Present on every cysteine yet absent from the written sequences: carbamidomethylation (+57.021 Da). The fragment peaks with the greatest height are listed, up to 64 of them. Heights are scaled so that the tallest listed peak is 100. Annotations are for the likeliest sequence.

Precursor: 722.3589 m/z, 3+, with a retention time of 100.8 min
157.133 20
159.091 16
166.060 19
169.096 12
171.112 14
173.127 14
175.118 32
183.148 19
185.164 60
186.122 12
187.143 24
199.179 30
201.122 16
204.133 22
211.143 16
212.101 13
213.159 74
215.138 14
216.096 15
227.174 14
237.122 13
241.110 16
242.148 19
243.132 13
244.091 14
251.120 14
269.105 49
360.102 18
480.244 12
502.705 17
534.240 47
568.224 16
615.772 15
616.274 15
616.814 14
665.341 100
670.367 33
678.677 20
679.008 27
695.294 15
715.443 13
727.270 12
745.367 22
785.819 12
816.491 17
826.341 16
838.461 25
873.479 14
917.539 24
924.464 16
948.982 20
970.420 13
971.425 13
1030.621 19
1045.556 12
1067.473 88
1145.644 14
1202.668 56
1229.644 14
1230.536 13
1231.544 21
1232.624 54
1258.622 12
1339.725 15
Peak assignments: 175.118 -> y1; 241.110 -> a2; 269.105 -> b2; 360.102 -> internal DED; 568.224 -> b10²⁺; 670.367 -> y12²⁺; 678.677 -> y18³⁺; 679.008 -> y18³⁺+i; 715.443 -> y6; 727.270 -> b6; 816.491 -> y7; 826.341 -> b7; 917.539 -> y8; 948.982 -> y17²⁺; 1030.621 -> y9; 1145.644 -> y10; 1202.668 -> y11; 1339.725 -> y12
Best candidate: MHDEDVVHGDLTTSNILLR
Match confidence: high, 99%
Monoisotopic mass: 2164.0583 Da
Mass error: -1.6 ppm
Bond coverage: 11 of 18
Species: Sparus aurata
Observed mass: 2164.055 Da
Another precursor seems to contribute: VLYPNDNFFEGK (2+, m/z 721.85): 204.133 -> y2; 213.159 -> b2; 480.244 -> y4; 970.420 -> y8; 1067.473 -> y9; 1230.536 -> y10

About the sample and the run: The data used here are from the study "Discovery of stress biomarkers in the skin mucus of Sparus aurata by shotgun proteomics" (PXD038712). This sample is of Sparus aurata origin. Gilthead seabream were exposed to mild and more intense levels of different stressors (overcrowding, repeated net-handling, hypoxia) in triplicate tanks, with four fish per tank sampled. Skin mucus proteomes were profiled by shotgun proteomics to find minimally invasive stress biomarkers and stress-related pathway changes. Conditions of this sample: material: skin mucus; treatment: repeated net-handling. Cleaved with trypsin. Spectra were acquired on Q Exactive.